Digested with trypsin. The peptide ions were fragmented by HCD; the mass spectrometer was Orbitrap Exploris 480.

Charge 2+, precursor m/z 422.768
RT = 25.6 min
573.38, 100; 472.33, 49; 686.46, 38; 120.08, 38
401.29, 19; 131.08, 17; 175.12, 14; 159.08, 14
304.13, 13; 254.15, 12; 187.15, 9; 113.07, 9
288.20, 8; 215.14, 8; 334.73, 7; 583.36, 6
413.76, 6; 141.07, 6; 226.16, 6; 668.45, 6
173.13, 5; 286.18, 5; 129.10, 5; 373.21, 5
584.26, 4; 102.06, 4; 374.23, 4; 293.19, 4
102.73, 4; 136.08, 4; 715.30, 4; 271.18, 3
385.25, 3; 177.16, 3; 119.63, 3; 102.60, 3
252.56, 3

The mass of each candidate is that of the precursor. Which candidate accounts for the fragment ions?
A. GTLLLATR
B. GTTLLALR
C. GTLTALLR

C, namely GTLTALLR.

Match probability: 99%
Explained peaks: {"y1": 175.12, "y2": 288.20, "y3": 401.29, "y4": 472.33, "y5": 573.38, "y6": 686.46, "b2": 159.08, "b4": 373.21, "y2-NH3": 271.18, "y6-H2O": 668.45, "y6-H2O^2+": 334.73, "y7-H2O^2+": 385.25, "b2-H2O": 141.07, "b3-H2O": 254.15, "a2": 131.08, "parent-H2O^2+": 413.76, "int TL-CO": 187.15, "int TL": 215.14, "int LTA": 286.18}